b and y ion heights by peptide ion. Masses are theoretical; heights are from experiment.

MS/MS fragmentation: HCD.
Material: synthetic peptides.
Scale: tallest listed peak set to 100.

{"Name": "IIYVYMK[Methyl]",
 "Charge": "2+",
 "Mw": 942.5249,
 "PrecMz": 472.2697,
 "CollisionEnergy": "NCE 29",
 "ions": [[161.128, 4, "y1"], [227.175, 15, "b2"], [292.169, 8, "y2"], [390.239, 1, "b3"], [455.232, 17, "y3"], [554.301, 12, "y4"], [717.364, 100, "y5"], [830.448, 20, "y6"]]}

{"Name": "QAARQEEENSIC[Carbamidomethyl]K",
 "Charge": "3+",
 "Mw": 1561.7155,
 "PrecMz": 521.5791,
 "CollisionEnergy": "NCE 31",
 "ions": [[147.113, 21, "y1"], [200.103, 6, "b2"], [307.143, 100, "y2"], [420.228, 19, "y3"], [507.260, 23, "y4"], [621.302, 32, "y5"], [628.797, 6, "b11++"], [646.799, 11, "y10++"], [682.317, 32, "y11++"], [717.836, 21, "y12++"], [750.345, 21, "y6"], [879.388, 10, "y7"]]}

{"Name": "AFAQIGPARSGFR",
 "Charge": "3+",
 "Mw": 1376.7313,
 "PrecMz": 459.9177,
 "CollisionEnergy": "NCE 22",
 "ions": [[219.113, 18, "b2"], [290.150, 4, "b3"], [395.720, 5, "y7++"], [418.208, 3, "b4"], [424.230, 29, "y8++"], [480.772, 27, "y9++"], [531.293, 1, "b5"], [544.802, 27, "y10++"], [580.320, 100, "y11++"], [653.854, 5, "y12++"]]}

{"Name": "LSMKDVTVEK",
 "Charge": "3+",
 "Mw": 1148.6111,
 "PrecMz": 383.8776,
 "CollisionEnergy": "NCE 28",
 "ions": [[147.113, 25, "y1"], [188.116, 2, "y3++"], [201.123, 17, "b2"], [238.639, 2, "y4++"], [276.155, 25, "y2"], [288.147, 1, "b5++"], [375.224, 20, "y3"], [409.735, 37, "y7++"], [475.255, 24, "y8++"], [476.271, 27, "y4"], [518.771, 100, "y9++"], [575.286, 4, "b5"], [575.340, 10, "y5"], [674.354, 6, "b6"], [690.367, 51, "y6"], [775.402, 2, "b7"], [818.462, 40, "y7"]]}

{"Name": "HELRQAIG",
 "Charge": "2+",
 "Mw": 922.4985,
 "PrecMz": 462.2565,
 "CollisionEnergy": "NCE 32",
 "ions": [[189.123, 7, "y2"], [267.109, 31, "b2"], [268.651, 3, "b4++"], [332.680, 19, "b5++"], [368.198, 81, "b6++"], [380.193, 2, "b3"], [424.741, 21, "b7++"], [536.294, 4, "b4"], [544.320, 10, "y5"], [657.404, 72, "y6"], [664.353, 6, "b5"], [735.390, 31, "b6"], [786.447, 100, "y7"]]}

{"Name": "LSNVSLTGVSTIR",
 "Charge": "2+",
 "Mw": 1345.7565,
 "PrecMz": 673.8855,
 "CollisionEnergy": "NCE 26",
 "ions": [[175.119, 3, "y1"], [201.123, 5, "b2"], [288.203, 2, "y2"], [315.166, 24, "b3"], [389.251, 3, "y3"], [414.235, 17, "b4"], [476.283, 13, "y4"], [501.267, 5, "b5"], [573.828, 2, "y11++"], [575.351, 5, "y5"], [614.351, 4, "b6"], [617.344, 2, "y12++"], [632.373, 31, "y6"], [715.398, 4, "b7"], [733.420, 46, "y7"], [846.504, 26, "y8"], [871.488, 2, "b9"], [933.536, 100, "y9"], [1032.605, 13, "y10"], [1146.648, 6, "y11"], [1233.680, 3, "y12"]]}

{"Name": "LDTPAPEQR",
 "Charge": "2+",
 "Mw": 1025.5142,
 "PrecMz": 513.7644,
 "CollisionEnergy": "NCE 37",
 "ions": [[175.119, 10, "y1"], [229.118, 44, "b2"], [265.140, 20, "y4++"], [300.659, 4, "y5++"], [303.178, 26, "y2"], [330.166, 5, "b3"], [349.185, 18, "y6++"], [399.709, 4, "y7++"], [432.220, 4, "y3"], [529.273, 100, "y4"], [600.310, 38, "y5"], [697.363, 89, "y6"], [798.410, 15, "y7"], [913.437, 10, "y8"]]}

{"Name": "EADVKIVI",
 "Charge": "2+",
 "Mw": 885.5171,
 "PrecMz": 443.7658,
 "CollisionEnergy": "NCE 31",
 "ions": [[132.102, 100, "y1"], [201.087, 8, "b2"], [231.170, 21, "y2"], [316.114, 12, "b3"], [415.182, 10, "b4"], [472.349, 25, "y4"], [571.418, 8, "y5"], [656.361, 18, "b6"], [686.445, 8, "y6"], [755.430, 6, "b7"]]}

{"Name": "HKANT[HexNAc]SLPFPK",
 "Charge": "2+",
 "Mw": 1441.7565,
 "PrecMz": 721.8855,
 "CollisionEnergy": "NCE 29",
 "ions": [[244.166, 100, "y2"], [266.161, 68, "b2"], [337.198, 7, "b3"], [391.234, 6, "y3"], [451.241, 4, "b4"], [488.287, 39, "y4"], [653.356, 7, "y10++"], [688.403, 4, "y6"], [1106.573, 5, "y8"], [1177.610, 43, "y9"], [1199.605, 7, "b9"]]}

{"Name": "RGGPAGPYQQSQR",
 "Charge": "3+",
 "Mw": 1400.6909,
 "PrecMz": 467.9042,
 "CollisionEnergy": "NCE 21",
 "ions": [[175.119, 4, "y1"], [220.124, 2, "b5++"], [248.635, 6, "b6++"], [259.638, 3, "y4++"], [297.161, 43, "b7++"], [303.178, 5, "y2"], [323.667, 8, "y5++"], [378.693, 21, "b8++"], [390.210, 30, "y3"], [439.241, 10, "b5"], [442.722, 20, "b9++"], [453.725, 36, "y7++"], [482.236, 7, "y8++"], [496.263, 100, "b6"], [506.752, 14, "b10++"], [518.268, 50, "y4"], [550.268, 6, "b11++"], [614.297, 4, "b12++"], [646.327, 43, "y5"], [756.379, 19, "b8"], [809.390, 16, "y6"], [884.437, 5, "b9"], [906.443, 3, "y7"]]}

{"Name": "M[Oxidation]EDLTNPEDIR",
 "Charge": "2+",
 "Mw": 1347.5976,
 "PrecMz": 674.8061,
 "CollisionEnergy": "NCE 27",
 "ions": [[175.119, 8, "y1"], [277.085, 34, "b2"], [288.203, 46, "y2"], [392.112, 59, "b3"], [403.230, 8, "y3"], [505.196, 21, "b4"], [532.273, 3, "y4"], [606.244, 12, "b5"], [629.325, 100, "y5"], [720.287, 8, "b6"], [743.368, 54, "y6"], [844.416, 72, "y7"], [957.500, 27, "y8"], [1061.409, 2, "b9"], [1072.527, 42, "y9"], [1201.570, 6, "y10"]]}